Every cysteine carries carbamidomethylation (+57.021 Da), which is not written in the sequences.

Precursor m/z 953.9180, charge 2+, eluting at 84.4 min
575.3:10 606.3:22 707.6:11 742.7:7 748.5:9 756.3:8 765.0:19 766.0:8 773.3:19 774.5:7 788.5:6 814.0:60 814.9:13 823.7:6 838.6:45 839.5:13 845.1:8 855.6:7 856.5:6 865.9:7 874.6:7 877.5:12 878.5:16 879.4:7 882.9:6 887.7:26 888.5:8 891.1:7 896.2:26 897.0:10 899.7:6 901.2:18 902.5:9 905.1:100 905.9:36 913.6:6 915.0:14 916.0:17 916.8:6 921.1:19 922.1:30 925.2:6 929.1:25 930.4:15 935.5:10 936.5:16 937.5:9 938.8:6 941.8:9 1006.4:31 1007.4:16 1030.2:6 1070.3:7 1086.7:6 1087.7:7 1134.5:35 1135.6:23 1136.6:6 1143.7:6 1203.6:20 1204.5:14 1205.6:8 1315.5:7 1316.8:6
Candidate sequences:
#1 FLALM(+15.99)REEGAS(+79.97)PLDFD: very high, 99%
Mods: oxidation on M5 and phosphorylation on S11 | Elemental formula: C81H124N19O30PS | Calculated monoisotopic mass: 1905.8220 Da | Explained intensity: 46% | Species: Mus musculus | Precursor neutral mass: 1905.821 Da
Assigned peaks: 606.3 y5 | 748.5 b6 | 765.0 b14-H3PO4 2+ | 773.3 y6 | 814.0 b14 2+ | 838.6 b15-H3PO4 2+ | 877.5 b7 | 901.2 y8 | 905.1 prec-H3PO4 2+ | 1006.4 b8 | 1007.4 b8 13C | 1134.5 b10 | 1135.6 b10 13C | 1203.6 b11-H3PO4 | 1204.5 b11-H3PO4 13C | 1315.5 y11

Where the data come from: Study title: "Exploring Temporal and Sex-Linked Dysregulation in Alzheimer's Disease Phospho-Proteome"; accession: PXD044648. Organism: Mus musculus. Digestion of the proteins employed trypsin. Tandem mass spectra were obtained on LTQ Orbitrap Elite by means of CID fragmentation. Expect fragment mass errors of up to 0.5 m/z.